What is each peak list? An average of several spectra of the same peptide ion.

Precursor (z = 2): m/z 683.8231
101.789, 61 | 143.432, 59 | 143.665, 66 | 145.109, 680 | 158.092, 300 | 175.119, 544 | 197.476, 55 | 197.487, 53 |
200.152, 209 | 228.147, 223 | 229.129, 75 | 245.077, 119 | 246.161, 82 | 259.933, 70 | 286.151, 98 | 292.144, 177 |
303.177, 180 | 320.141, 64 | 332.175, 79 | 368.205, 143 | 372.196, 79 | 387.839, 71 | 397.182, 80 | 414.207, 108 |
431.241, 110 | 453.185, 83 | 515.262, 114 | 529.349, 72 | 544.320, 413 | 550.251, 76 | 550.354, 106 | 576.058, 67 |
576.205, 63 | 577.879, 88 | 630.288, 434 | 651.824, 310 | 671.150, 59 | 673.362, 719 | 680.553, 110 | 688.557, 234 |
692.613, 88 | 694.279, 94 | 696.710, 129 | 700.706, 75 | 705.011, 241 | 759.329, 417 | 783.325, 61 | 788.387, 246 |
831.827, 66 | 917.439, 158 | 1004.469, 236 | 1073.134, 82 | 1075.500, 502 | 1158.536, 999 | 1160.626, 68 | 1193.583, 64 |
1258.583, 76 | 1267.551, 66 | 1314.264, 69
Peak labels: 175.12 y1, 246.16 y2, 303.18 y3, 431.24 y4, 544.32 y5, 673.36 y6, 788.39 y7, 917.44 y8, 1004.47 y9, 1075.50 y10, 292.14 b1, 694.28 b5, 158.09 y1-NH3, 228.15 y2-H2O, 229.13 y2-NH3, 286.15 y3-NH3, 414.21 y4-NH3, 515.26 b4-CH4SO, 630.29 b5-CH4SO, 759.33 b6-CH4SO, 651.82 precursor-CH4SO++, 145.11 cleaved tag
Sequence: [+144.1021]-M[+15.9949]ASEDEIQGAR (confidence 0.99)
Mods: an iTRAQ 4-plex tag on the N-terminus and oxidation on M1 | Molecular formula: C51[13C]3H91N16[15N]O22S | Backbone bonds with an ion: 10 of 10 | Residues the ladder does not order: none

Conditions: Taxonomy: Arabidopsis thaliana. The fragmentation method was HCD.